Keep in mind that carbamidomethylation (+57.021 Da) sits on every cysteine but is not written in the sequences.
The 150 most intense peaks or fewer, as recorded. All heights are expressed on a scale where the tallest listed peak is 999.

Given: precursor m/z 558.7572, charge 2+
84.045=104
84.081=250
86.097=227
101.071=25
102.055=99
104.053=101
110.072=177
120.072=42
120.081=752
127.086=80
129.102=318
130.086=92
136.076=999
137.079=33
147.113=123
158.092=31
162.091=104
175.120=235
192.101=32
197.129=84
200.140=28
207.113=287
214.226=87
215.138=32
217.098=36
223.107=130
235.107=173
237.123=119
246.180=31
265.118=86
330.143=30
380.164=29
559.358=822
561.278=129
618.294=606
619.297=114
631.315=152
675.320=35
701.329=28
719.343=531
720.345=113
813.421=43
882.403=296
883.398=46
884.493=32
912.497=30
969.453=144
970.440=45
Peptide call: FSYTGGNQSR
Estimated confidence: 99%
Mods: none; Chemical formula: C47H69N15O17; Calculated monoisotopic mass: 1115.4996 Da; Mass error: +0.2 ppm; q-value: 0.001; Species: Dreissena polymorpha; Observed mass: 1115.500 Da; Order taken from the database: G6-S9
Fragment ions:
Imm-Q-NH3	84.045
Imm-Q	101.071
Imm-F	120.081
Imm-Y	136.076
Imm-Y M+1	137.079
y_1-NH3	158.092
y_1	175.120
a_2	207.113
b_2-H2O	217.098
b_2	235.107
internal-YT-CO	237.123
internal-YT	265.118
internal-NQS	330.143
b_3-H2O	380.164
y_5	561.278
y_6	618.294
y_6 M+1	619.297
y_7-H2O	701.329
y_7	719.343
y_7 M+1	720.345
y_8	882.403
y_9	969.453

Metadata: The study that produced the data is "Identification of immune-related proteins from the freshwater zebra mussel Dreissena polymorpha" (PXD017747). The biological source of the sample is Dreissena polymorpha. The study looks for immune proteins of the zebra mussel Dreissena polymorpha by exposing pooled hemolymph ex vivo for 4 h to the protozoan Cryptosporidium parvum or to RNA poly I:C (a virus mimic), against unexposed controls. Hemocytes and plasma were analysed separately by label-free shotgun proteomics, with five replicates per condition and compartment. Peptides were generated by digestion with trypsin. Mass spectrometer used: Q Exactive HF.